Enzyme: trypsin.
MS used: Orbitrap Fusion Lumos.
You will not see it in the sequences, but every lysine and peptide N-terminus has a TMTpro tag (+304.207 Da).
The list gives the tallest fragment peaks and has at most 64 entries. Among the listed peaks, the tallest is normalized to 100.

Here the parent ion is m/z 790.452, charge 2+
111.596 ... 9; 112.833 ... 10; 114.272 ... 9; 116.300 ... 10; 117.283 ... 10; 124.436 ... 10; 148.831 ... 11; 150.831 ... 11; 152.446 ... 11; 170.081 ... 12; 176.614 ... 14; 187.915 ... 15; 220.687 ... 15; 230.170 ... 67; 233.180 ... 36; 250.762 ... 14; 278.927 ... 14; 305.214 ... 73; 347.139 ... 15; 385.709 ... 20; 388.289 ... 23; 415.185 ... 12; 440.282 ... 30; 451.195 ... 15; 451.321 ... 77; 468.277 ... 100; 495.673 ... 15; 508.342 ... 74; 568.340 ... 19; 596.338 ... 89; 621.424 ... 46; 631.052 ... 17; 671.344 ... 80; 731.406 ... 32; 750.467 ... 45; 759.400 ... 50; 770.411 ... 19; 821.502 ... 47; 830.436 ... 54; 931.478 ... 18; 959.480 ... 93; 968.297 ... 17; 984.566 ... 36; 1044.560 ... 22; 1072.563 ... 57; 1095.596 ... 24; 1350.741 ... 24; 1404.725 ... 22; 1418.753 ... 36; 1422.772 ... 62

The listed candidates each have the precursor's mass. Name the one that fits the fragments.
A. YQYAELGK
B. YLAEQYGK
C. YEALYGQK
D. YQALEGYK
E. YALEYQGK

A, YQYAELGK.

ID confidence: confident
Peak annotations: 468.28 is b1, 959.48 is b5, 596.34 is b2, 451.32 is y1, 508.34 is y2, 305.21 is intact tag, 1072.56 is b6, 830.44 is b4, 759.40 is b3, 821.50 is y5, 621.42 is y3, 750.47 is y4, 984.57 is y6, 731.41 is a3, 440.28 is a1, 1095.60 is y7-NH3, 568.34 is a2, 931.48 is a5